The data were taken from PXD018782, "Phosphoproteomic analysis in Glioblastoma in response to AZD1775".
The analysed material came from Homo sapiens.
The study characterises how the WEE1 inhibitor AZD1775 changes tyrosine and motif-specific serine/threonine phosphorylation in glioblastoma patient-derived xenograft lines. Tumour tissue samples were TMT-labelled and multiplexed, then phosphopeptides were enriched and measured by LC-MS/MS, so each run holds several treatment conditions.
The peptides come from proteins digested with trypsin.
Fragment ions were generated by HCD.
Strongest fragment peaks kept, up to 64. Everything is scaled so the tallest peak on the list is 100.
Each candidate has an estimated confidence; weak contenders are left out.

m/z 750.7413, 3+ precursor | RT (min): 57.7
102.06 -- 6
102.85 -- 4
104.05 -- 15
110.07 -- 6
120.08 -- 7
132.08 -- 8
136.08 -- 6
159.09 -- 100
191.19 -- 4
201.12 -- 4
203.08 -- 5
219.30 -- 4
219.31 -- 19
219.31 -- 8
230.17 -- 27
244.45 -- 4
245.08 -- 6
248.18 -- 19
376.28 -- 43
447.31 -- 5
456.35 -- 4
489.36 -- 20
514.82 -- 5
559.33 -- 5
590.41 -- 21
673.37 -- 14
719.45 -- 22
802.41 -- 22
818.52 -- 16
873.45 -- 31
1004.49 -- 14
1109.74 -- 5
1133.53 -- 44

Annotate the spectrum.
376.28: y1 +K(tmt), 489.36: y2 +L, 590.41: y3 +T, 719.45: y4 +E, 818.52: y5 +V, 673.37: b5, 802.41: b6 +E, 873.45: b7 +A, 1004.49: b8 +M, 1133.53: b9 +E, 203.08: AM internal, 245.08: DE internal, 102.06: imm(E), 104.05: imm(M), 159.09: imm(W), 230.17: intact tag

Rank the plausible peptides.
(tmt)-GTGLDEAMEWLVETLK(tmt), very high

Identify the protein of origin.
ADP-ribosylation factor-like protein 1 (ARL1, P40616), residues 163 to 178.

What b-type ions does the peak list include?
b5, b6, b7, b8 and b9.

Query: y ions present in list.
y1, y2, y3, y4 and y5.

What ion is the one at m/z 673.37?
m/z 673.37 is due to b5, that is, the first 5 residues (GTGLD), charge 1+.